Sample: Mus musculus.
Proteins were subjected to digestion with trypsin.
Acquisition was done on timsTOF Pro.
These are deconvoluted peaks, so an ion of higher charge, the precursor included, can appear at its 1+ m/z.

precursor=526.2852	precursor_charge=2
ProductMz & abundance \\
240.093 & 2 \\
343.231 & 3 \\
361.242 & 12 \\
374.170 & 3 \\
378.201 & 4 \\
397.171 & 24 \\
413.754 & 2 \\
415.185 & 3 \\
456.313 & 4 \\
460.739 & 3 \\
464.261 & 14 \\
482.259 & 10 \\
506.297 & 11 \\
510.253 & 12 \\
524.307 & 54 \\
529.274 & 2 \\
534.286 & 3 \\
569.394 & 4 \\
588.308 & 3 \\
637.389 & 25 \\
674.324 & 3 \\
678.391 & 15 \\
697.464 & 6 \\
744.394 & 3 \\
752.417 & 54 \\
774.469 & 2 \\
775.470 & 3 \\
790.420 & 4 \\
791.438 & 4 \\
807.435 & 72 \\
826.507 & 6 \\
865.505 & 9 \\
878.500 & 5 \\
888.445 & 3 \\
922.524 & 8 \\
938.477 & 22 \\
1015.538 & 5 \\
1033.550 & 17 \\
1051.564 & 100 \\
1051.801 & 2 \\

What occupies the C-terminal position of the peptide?
Arginine, symbol R.

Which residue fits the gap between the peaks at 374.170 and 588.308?
The residue mass of lysine (K) with hydroxyisobutyrylation is 214.132, which matches the gap of 214.138.

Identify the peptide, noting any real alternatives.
{"LMEK[hydroxyisobutyryl]FAAR": "90%"}

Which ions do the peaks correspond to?
374.170 (b3), 460.739 (y7-18^2+), 464.261 (y4), 588.308 (b4), 678.391 (y5), 807.435 (y6), 938.477 (y7), 1051.564 (precursor)

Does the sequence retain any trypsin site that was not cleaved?
None were missed.

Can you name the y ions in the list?
y4, y5, y6 and y7.

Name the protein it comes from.
Brefeldin A-inhibited guanine nucleotide-exchange protein 1 (Arfgef1, G3X9K3), residues 797 to 804; number of other genes with the same peptide: 1.